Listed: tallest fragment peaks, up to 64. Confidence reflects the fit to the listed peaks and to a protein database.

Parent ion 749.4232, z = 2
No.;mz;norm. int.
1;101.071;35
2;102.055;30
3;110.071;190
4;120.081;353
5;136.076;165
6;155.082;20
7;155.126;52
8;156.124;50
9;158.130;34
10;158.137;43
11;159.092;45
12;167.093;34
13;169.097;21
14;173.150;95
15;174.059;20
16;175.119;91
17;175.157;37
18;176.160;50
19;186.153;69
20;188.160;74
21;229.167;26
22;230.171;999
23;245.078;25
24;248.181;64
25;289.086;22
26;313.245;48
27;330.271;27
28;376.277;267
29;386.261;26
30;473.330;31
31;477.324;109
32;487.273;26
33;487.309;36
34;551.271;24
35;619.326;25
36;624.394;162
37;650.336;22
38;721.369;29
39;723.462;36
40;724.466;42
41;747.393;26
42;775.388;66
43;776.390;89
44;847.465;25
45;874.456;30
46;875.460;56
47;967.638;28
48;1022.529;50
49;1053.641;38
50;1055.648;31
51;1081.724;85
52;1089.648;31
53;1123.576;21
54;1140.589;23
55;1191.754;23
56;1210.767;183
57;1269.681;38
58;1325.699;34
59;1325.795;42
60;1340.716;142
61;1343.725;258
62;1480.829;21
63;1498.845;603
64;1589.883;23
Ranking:
#1 (+42.01)-MDEK(+229.16)VFTK(+229.16), probability 99%
Formula: C62[13C]8H114N12[15N]2O19S
Calculated mass: 1496.8314 Da
Error: +0.3 ppm
Intensity explained: 39%
Cleavages seen: 6 of 7
Protein: Serine/threonine-protein phosphatase 2A catalytic subunit alpha isoform (PPP2CA, P67775)
Taxon: Homo sapiens
Order not shown by the fragments: E3-K4
Peak labels: 230.171 = tag ion, 120.081 = immonium F, 376.277 = y1, 624.394 = y3, 477.324 = y2, 775.388 = b4, 723.462 = y4, 102.055 = immonium E, 874.456 = b5, 747.393 = a4, 1191.754 = y6-H2O, 289.086 = b2, 174.059 = b1

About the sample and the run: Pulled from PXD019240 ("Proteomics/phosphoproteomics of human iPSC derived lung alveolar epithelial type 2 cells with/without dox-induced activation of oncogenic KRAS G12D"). The analysed material came from Homo sapiens. The sample: strain: iPSC line with NKX2-1 GFP and SFTPC tdTomato reporters; material: iPSC-derived alveolar epithelial type 2 cells; genotype: doxycycline-inducible KRAS G12D in AAVS1; extract: whole proteome; tmt mix: doxycycline vs vehicle. Digest: trypsin. Spectra were acquired on Q Exactive HF-X. Charge deconvolution was applied to those fragments whose charge was readable.